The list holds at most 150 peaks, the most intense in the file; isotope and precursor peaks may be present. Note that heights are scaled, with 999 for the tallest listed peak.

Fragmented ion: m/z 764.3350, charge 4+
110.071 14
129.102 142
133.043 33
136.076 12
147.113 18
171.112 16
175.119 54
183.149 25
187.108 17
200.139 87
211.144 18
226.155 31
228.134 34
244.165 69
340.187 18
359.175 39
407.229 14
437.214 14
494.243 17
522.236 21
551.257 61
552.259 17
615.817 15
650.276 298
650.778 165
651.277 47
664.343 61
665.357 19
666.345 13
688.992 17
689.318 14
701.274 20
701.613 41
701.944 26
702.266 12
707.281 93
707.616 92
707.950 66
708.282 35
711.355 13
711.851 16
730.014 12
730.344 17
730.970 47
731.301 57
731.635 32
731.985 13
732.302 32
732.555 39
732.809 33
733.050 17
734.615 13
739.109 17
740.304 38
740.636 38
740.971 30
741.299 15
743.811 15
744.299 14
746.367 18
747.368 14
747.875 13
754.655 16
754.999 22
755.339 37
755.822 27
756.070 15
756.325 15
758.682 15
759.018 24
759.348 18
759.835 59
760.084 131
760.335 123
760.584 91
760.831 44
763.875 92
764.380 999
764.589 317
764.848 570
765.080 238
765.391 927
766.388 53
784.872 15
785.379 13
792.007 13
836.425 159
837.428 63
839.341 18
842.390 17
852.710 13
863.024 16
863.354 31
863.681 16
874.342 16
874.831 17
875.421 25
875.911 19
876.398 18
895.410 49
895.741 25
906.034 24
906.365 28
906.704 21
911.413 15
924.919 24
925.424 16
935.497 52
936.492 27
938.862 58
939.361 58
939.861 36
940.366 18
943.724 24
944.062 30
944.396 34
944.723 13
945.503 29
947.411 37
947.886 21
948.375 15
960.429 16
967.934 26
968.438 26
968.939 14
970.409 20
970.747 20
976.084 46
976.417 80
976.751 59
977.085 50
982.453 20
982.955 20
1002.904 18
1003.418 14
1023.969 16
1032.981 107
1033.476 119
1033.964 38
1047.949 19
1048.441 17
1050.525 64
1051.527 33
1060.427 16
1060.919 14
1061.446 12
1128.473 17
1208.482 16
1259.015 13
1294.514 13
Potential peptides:
- KPLEATC(cam)C(cam)C(cam)GGHDTC(cam)EKDVATLNFDR (secure, 99%)
Molecular formula: C123H196N38O45S4
Calculated monoisotopic mass: 3053.3100 Da
Precursor mass error: +0.3 ppm
Bonds covered: 18 of 25
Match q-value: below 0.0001
Measured neutral mass: 3053.311 Da
Order taken from the database: T6-C8, G10-H12, T14-C15, A20-T21, F24-D25
Ion assignments:
ion	m/z
y7	836.425
parent-17^4+	760.084
parent-17^4+ iso1	760.335
b18^3+	707.281
b18^3+ iso1	707.616
parent-17^4+ iso2	760.584
y25^3+ iso1	976.417
b18^3+ iso2	707.950
y9	1050.525
y7 iso1	837.428
y4	551.257
y5	664.343
parent-18^4+	759.835
y25^3+ iso2	976.751
b16^2+	938.862
b16^2+ iso1	939.361
y1	175.119
y8	935.497
y25^3+ iso3	977.085
y25^3+	976.084
parent-17^4+ iso3	760.831
b19^3+ iso1	740.636
b19^3+	740.304
b16^2+ iso2	939.861
b18^3+ iso3	708.282
y24^3+ iso2	944.396
y9 iso1	1051.527
imm. C(cam)	133.043
b2	226.155
y22^3+ iso1	863.354
b19^3+ iso2	740.971
y24^3+ iso1	944.062
y23^3+ iso1	906.365
y8 iso1	936.492
y17^2+ iso1	968.438
y17^2+	967.934
y24^3+	943.724
y23^3+	906.034
y23^3+ iso2	906.704
y18^2+	1047.949
y21^3+	839.341
b16^2+ iso3	940.366
b17^2+	1002.904
int(PLE)	340.187
y14^2+	842.390
y4 iso1	552.259
b15^2+	874.342
b18^2+	1060.427
y22^3+ iso2	863.681
y22^3+	863.024
b8	960.429
y13^2+	784.872
b19^3+ iso3	741.299
y17^2+ iso2	968.939
y3	437.214
imm. H	110.071
b18^2+ iso1	1060.919
y24^3+ iso3	944.723
y13^2+ iso1	785.379

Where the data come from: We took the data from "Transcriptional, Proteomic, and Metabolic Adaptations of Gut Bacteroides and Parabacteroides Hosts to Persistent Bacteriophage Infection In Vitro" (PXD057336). Cleavage enzyme: trypsin. The spectra come from Orbitrap Exploris 480, and fragmentation was by HCD.